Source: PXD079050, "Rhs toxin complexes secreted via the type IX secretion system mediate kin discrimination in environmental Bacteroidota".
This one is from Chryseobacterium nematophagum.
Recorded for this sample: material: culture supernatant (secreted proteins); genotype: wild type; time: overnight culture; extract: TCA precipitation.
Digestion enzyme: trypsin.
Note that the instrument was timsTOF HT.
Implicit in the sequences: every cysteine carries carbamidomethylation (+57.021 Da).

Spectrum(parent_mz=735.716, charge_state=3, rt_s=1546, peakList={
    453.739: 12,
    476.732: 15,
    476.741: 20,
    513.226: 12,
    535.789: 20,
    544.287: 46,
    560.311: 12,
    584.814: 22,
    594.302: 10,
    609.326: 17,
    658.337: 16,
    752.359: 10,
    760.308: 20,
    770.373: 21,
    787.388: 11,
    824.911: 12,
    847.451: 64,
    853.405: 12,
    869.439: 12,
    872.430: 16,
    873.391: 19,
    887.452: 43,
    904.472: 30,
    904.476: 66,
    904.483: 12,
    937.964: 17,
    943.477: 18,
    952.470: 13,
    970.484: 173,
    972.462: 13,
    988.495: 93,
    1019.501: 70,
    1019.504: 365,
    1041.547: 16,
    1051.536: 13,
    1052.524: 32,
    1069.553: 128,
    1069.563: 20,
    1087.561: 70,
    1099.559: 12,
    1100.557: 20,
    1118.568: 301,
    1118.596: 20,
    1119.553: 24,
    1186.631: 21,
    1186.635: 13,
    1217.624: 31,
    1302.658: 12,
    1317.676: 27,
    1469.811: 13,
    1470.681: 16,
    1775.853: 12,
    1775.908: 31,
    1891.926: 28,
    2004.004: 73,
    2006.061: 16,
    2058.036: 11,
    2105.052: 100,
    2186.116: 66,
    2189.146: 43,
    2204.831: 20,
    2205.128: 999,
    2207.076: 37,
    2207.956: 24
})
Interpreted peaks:
- y8, 847.451
- y9, 904.472
- y10, 1019.501
- y11, 1118.568
- y12, 1217.624
- y12(2+), 609.326
- y16(2+), 824.911
- y18, 1891.926
- b8, 887.452
- b9, 988.495
- b10, 1087.561
- b10(2+), 544.287
- b11, 1186.631
- y11-18, 1100.557
- y18-17(2+), 937.964
- b8-18, 869.439
- b9-18, 970.484
- b10-18, 1069.553
- b11-18(2+), 584.814
- precursor, 2205.128
ID: VTIDKDNTTVVN[Deamidated]GGGEESKIK - 90%
Monoisotopic mass: 2204.1172 Da
Intensity explained: 62%
Cleavages seen: 8 of 20
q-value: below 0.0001
Source protein: Chaperonin GroEL (groL, A0A3M7TK91)
Position in protein: 323-343
Taxon: Chryseobacterium nematophagum
Measured neutral mass: 2204.126 Da
Residues whose order the peaks leave open: V1-I3, D4-K5, D6-T8, G14-K21